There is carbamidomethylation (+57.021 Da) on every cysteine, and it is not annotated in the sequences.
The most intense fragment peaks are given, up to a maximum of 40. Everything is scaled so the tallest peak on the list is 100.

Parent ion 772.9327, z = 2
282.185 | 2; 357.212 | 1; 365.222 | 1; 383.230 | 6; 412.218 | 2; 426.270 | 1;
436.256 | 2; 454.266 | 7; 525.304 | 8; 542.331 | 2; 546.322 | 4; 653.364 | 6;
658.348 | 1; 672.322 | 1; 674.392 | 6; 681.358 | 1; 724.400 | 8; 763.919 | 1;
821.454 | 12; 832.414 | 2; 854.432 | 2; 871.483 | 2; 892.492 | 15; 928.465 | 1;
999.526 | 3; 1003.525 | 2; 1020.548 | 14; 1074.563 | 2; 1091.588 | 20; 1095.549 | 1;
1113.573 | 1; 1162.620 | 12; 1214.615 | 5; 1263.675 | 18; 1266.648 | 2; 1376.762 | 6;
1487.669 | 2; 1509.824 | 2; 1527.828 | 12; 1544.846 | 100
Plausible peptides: {"PAITAAQAFQNTLAK": "99%"}
PTMs: none
Elemental formula: C69H113N19O21
Calculated mass: 1543.8358 Da
Mass error: +9.7 ppm
Backbone bonds with an ion: 11 of 14
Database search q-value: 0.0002
Stretches of unproven order: P1-A2, L13-K15
Fragment assignments:
282.185 | 2 b(3); 357.212 | 1 internal AITA; 365.222 | 1 b(4)-H2O; 383.230 | 6 b(4); 412.218 | 2 ?; 426.270 | 1 a(5);
436.256 | 2 b(5)-H2O; 454.266 | 7 b(5); 525.304 | 8 b(6); 542.331 | 2 ?; 546.322 | 4 y(5); 653.364 | 6 b(7);
658.348 | 1 ?; 672.322 | 1 ?; 674.392 | 6 y(6); 681.358 | 1 ?; 724.400 | 8 b(8); 763.919 | 1 parent-H2O^2+;
821.454 | 12 y(7); 832.414 | 2 ?; 854.432 | 2 b(9)-NH3; 871.483 | 2 ?; 892.492 | 15 y(8); 928.465 | 1 ?;
999.526 | 3 b(10); 1003.525 | 2 y(9)-NH3; 1020.548 | 14 y(9); 1074.563 | 2 y(10)-NH3; 1091.588 | 20 y(10); 1095.549 | 1 b(11)-H2O;
1113.573 | 1 b(11); 1162.620 | 12 y(11); 1214.615 | 5 b(12); 1263.675 | 18 y(12); 1266.648 | 2 ?; 1376.762 | 6 y(13);
1487.669 | 2 ?; 1509.824 | 2 ?; 1527.828 | 12 ?; 1544.846 | 100 parent

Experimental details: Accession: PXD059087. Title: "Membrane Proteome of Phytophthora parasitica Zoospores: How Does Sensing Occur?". The sample comes from Phytophthora nicotianae. Recorded for this sample: material: zoospore cell body membrane fraction; time: zoospore stage; medium: V8 liquid medium, then 2% water agar for 7 days, zoospores released in water; extract: membrane-enriched (Mem-PER), SDS-PAGE gel band in-gel tryptic digest. Digestion enzyme: trypsin. Measurements were performed with timsTOF Pro as the instrument.